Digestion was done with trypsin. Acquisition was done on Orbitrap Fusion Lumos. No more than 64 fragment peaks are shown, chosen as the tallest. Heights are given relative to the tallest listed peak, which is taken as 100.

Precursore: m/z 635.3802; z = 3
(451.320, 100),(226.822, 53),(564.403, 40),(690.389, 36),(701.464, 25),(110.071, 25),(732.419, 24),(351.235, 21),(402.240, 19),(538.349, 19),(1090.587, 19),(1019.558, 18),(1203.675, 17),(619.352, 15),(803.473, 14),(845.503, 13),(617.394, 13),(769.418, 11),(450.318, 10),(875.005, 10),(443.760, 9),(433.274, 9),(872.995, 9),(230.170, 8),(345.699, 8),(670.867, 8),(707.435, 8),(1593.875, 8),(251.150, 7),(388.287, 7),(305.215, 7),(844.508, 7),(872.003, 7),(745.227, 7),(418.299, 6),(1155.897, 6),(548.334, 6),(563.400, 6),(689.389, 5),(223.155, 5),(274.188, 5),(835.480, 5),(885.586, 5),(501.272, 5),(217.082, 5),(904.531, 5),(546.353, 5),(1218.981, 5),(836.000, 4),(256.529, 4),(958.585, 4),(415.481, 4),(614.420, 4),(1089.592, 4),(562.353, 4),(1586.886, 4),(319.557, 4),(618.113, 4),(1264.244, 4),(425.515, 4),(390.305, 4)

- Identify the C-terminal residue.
  Lysine, K.

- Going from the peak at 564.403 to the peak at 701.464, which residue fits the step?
  The gap amounts to 137.061; the matching residue is histidine (H) at residue mass 137.059.

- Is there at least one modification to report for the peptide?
  Yes (a TMTpro tag on the N-terminus and a TMTpro tag on K12).

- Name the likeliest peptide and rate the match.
  (+304.21)-GAWALTDALHIK(+304.21)
Estimated confidence: almost certain, 99%

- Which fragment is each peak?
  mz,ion
451.320,y1 +K(+304.21)
564.403,y2 +I
701.464,y3 +H
351.235,y3^2
885.586,y5 +AL
433.274,b2 +(+304.21)-GA
619.352,b3 +W
690.389,b4 +A
803.473,b5 +L
904.531,b6 +T
1019.558,b7 +D
1090.587,b8 +A
1203.675,b9 +L
670.867,b10^2 +H
217.082,int TD
223.155,int LH-28
251.150,int LH
110.071,H immonium
305.215,whole tag
Apparently also in the isolation window: (+304.21)-EALNLLIQGAQK(+304.21) [z=3] - y4 707.435, b4 732.419, b5 845.503, b6 958.585